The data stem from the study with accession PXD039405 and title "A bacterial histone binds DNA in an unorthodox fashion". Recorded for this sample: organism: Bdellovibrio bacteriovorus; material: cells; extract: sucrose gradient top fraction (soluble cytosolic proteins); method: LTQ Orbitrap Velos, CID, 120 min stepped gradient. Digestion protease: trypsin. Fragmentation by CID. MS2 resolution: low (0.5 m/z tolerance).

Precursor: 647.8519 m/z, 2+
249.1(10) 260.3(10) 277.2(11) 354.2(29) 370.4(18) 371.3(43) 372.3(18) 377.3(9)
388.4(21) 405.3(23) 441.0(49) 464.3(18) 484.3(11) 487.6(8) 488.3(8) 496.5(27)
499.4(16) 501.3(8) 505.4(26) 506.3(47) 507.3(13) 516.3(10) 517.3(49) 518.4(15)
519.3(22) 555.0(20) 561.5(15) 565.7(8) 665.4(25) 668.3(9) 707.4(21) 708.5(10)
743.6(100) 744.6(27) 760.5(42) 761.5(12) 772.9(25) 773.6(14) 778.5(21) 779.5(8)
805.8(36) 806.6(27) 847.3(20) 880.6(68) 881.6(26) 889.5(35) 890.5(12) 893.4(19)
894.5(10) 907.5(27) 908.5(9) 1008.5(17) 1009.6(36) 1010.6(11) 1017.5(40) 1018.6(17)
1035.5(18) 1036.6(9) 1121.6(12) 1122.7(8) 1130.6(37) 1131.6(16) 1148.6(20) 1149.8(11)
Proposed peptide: EGVEHLLEQIK (high)
Modified residues: none | Calculated monoisotopic mass: 1293.6929 Da | Precursor error: -2.8 ppm | Intensity explained: 58% | Backbone bonds with an ion: 9 of 10 | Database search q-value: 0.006 | From protein: Short-chain dehydrogenase (B9G79_03725, A0A1Z3N5I8) | Location: 66-76 | Taxon: Bdellovibrio bacteriovorus | Precursor neutral mass: 1293.689 Da | Residues the ladder does not order: E1-G2
Peaks accounted for:
260.3: y2
388.4: y3
517.3: y4
743.6: y6
880.6: y7
441.0: y7^2
1009.6: y8
505.4: y8^2
555.0: y9^2
665.4: b6
778.5: b7
907.5: b8
1035.5: b9
1148.6: b10
370.4: y3-H2O
499.4: y4-H2O
760.5: b7-H2O
889.5: b8-H2O
1017.5: b9-H2O
1130.6: b10-H2O
518.4: y4 13C
744.6: y6 13C
761.5: b7-H2O 13C
779.5: b7 13C
881.6: y7 13C
890.5: b8-H2O 13C
908.5: b8 13C
1010.6: y8 13C
1036.6: b9 13C
1149.8: b10 13C